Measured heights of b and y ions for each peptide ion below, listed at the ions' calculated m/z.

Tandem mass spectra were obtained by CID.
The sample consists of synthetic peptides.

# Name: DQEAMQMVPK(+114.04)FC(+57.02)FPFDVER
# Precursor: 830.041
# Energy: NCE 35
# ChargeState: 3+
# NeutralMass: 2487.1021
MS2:
1555.736:1.0 "y_11"
1216.546:3.0 "y_9"
1123.016:11.0 "y_17^2"
1069.477:5.0 "y_8"
1058.494:9.0 "y_16^2"
1022.976:12.0 "y_15^2"
957.456:4.0 "y_14^2"
933.380:16.0 "b_8"
909.446:6.0 "y_7"
893.426:10.0 "y_13^2"
863.873:1.0 "b_13^2"
790.339:3.0 "b_12^2"
778.372:100.0 "y_11^2"
762.378:12.0 "y_6"
729.845:3.0 "y_10^2"
710.323:2.0 "b_11^2"
703.272:3.0 "b_6"
665.325:1.0 "y_5"
636.789:1.0 "b_10^2"
608.776:1.0 "y_9^2"
575.213:3.0 "b_5"
535.242:1.0 "y_8^2"
518.257:1.0 "y_4"
455.227:1.0 "y_7^2"
444.173:3.0 "b_4"
403.230:1.0 "y_3"
381.693:1.0 "y_6^2"
373.135:2.0 "b_3"
244.093:1.0 "b_2"
//

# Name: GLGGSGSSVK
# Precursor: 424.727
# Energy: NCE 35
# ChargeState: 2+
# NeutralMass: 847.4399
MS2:
791.426:2.0 "y_9"
702.342:3.0 "b_9"
678.342:5.0 "y_8"
621.320:2.0 "y_7"
603.273:1.0 "b_8"
564.299:16.0 "y_6"
516.241:100.0 "b_7"
477.267:5.0 "y_5"
420.245:2.0 "y_4"
396.217:97.0 "y_9^2"
372.188:2.0 "b_5"
311.164:2.0 "y_7^2"
285.156:11.0 "b_4"
282.653:3.0 "y_6^2"
246.181:1.0 "y_2"
228.134:2.0 "b_3"
171.113:1.0 "b_2"
147.113:4.0 "y_1"
//

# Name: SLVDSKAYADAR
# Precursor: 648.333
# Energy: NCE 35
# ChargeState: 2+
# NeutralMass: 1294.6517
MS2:
1121.547:1.0 "b_11"
1095.543:10.0 "y_10"
1050.510:100.0 "b_10"
996.474:28.0 "y_9"
935.483:4.0 "b_9"
881.448:30.0 "y_8"
864.446:8.0 "b_8"
794.416:18.0 "y_7"
701.383:12.0 "b_7"
666.321:58.0 "y_6"
630.346:8.0 "b_6"
604.817:2.0 "y_11^2"
595.283:28.0 "y_5"
548.275:23.0 "y_10^2"
502.251:7.0 "b_5"
498.741:14.0 "y_9^2"
441.227:11.0 "y_8^2"
432.220:8.0 "y_4"
415.219:6.0 "b_4"
397.711:2.0 "y_7^2"
361.183:4.0 "y_3"
300.192:4.0 "b_3"
246.156:95.0 "y_2"
201.123:6.0 "b_2"
//

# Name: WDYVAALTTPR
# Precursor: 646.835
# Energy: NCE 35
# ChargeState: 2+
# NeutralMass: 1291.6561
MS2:
1106.584:3.0 "y_10"
1021.499:8.0 "b_9"
991.557:28.0 "y_9"
920.451:31.0 "b_8"
828.494:26.0 "y_8"
819.404:34.0 "b_7"
729.425:100.0 "y_7"
706.320:29.0 "b_6"
658.388:57.0 "y_6"
635.282:41.0 "b_5"
587.351:44.0 "y_5"
564.245:47.0 "b_4"
553.796:8.0 "y_10^2"
496.282:3.0 "y_9^2"
474.267:59.0 "y_4"
465.177:38.0 "b_3"
414.751:1.0 "y_8^2"
373.219:58.0 "y_3"
329.698:5.0 "y_6^2"
302.114:20.0 "b_2"
294.179:4.0 "y_5^2"
272.172:28.0 "y_2"
//

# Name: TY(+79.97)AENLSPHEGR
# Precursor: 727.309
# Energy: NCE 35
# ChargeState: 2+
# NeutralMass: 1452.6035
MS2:
1279.499:2.0 "b_11"
1222.478:11.0 "b_10"
1109.533:19.0 "y_10"
1093.435:6.0 "b_9"
1038.496:10.0 "y_9"
956.376:1.0 "b_8"
909.454:27.0 "y_8"
859.323:17.0 "b_7"
795.411:18.0 "y_7"
772.291:26.0 "b_6"
682.327:99.0 "y_6"
676.785:3.0 "y_11^2"
659.207:10.0 "b_5"
595.295:100.0 "y_5"
555.270:8.0 "y_10^2"
547.221:1.0 "b_9^2"
545.164:15.0 "b_4"
519.752:1.0 "y_9^2"
498.242:6.0 "y_4"
455.230:1.0 "y_8^2"
416.122:9.0 "b_3"
398.209:1.0 "y_7^2"
361.183:6.0 "y_3"
345.085:15.0 "b_2"
232.140:5.0 "y_2"
//

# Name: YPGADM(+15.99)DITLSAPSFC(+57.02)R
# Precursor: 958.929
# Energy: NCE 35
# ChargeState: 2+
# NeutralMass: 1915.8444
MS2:
1742.740:1.0 "b_16"
1656.736:6.0 "y_15"
1599.714:2.0 "y_14"
1528.677:9.0 "y_13"
1413.650:15.0 "y_12"
1266.615:12.0 "y_11"
1251.556:16.0 "b_12"
1180.519:4.0 "b_11"
1151.588:25.0 "y_10"
1093.487:12.0 "b_10"
1038.504:64.0 "y_9"
980.403:3.0 "b_9"
937.456:30.0 "y_8"
879.355:16.0 "b_8"
877.398:37.0 "y_16^2"
828.871:2.0 "y_15^2"
824.372:69.0 "y_7"
800.361:2.0 "y_14^2"
766.271:13.0 "b_7"
737.340:47.0 "y_6"
666.303:100.0 "y_5"
651.244:3.0 "b_6"
569.250:4.0 "y_4"
504.209:10.0 "b_5"
482.218:2.0 "y_3"
389.182:2.0 "b_4"
335.150:2.0 "y_2"
318.145:2.0 "b_3"
//

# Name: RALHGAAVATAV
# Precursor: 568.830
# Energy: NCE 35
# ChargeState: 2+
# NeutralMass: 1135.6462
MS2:
948.537:6.1 "b_10"
847.490:33.3 "b_9"
796.431:6.1 "y_9"
776.453:36.4 "b_8"
677.384:18.2 "b_7"
606.347:6.1 "b_6"
535.310:3.0 "b_5"
531.314:3.0 "y_6"
510.291:100.0 "b_11^2"
490.780:12.1 "y_11^2"
478.288:15.1 "b_4"
474.772:90.9 "b_10^2"
460.277:12.1 "y_5"
455.261:3.0 "y_10^2"
424.248:42.4 "b_9^2"
388.730:33.3 "b_8^2"
361.208:9.1 "y_4"
341.230:6.1 "b_3"
339.196:9.1 "b_7^2"
303.677:3.0 "b_6^2"
290.171:6.1 "y_3"
//

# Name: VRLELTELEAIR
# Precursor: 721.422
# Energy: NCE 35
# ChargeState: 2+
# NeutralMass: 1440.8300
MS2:
1267.726:56.0 "b_11"
1186.668:90.0 "y_10"
1154.642:50.0 "b_10"
1083.604:96.0 "b_9"
1073.584:33.0 "y_9"
954.562:20.0 "b_8"
944.541:97.0 "y_8"
841.478:80.0 "b_7"
831.457:58.0 "y_7"
730.409:18.0 "y_6"
712.435:100.0 "b_6"
671.888:10.0 "y_11^2"
611.388:12.0 "b_5"
601.367:79.0 "y_5"
577.824:8.0 "b_10^2"
542.306:8.0 "b_9^2"
537.295:1.0 "y_9^2"
498.303:45.0 "b_4"
488.283:25.0 "y_4"
477.785:6.0 "b_8^2"
472.774:2.0 "y_8^2"
421.243:2.0 "b_7^2"
369.261:6.0 "b_3"
359.240:64.0 "y_3"
288.203:9.0 "y_2"
256.177:16.0 "b_2"
//

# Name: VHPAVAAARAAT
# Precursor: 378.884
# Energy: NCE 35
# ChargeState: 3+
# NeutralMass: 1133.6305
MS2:
646.367:4.7 "b_7"
631.352:2.4 "y_7"
575.330:28.2 "b_6"
560.315:17.7 "y_6"
518.288:7.1 "y_11^2"
508.293:100.0 "b_11^2"
504.293:29.4 "b_5"
489.278:31.8 "y_5"
472.775:20.0 "b_10^2"
449.759:5.9 "y_10^2"
437.256:8.2 "b_9^2"
418.241:15.3 "y_4"
405.224:4.7 "b_4"
401.233:2.4 "y_9^2"
359.206:21.2 "b_8^2"
334.187:4.7 "b_3"
323.687:32.9 "b_7^2"
316.180:21.2 "y_7^2"
288.169:32.9 "b_6^2"
280.661:23.5 "y_6^2"
262.140:2.4 "y_3"
252.650:2.4 "b_5^2"
245.143:3.5 "y_5^2"
237.135:37.6 "b_2"
120.066:10.6 "y_1"
//

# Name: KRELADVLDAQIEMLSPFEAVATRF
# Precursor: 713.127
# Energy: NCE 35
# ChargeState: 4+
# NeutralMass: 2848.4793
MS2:
1129.080:50.0 "b_20^2"
1093.562:16.7 "b_19^2"
1029.040:8.3 "b_18^2"
907.802:50.0 "y_24^3"
906.980:33.3 "b_16^2"
863.464:33.3 "b_15^2"
806.922:25.0 "b_14^2"
786.079:100.0 "b_21^3"
753.056:83.3 "b_20^3"
741.402:8.3 "b_13^2"
729.377:33.3 "b_19^3"
664.378:8.3 "y_6"
604.989:41.7 "b_16^3"
593.341:16.7 "y_5"
575.978:25.0 "b_15^3"
494.272:50.0 "y_4"
423.235:16.7 "y_3"
//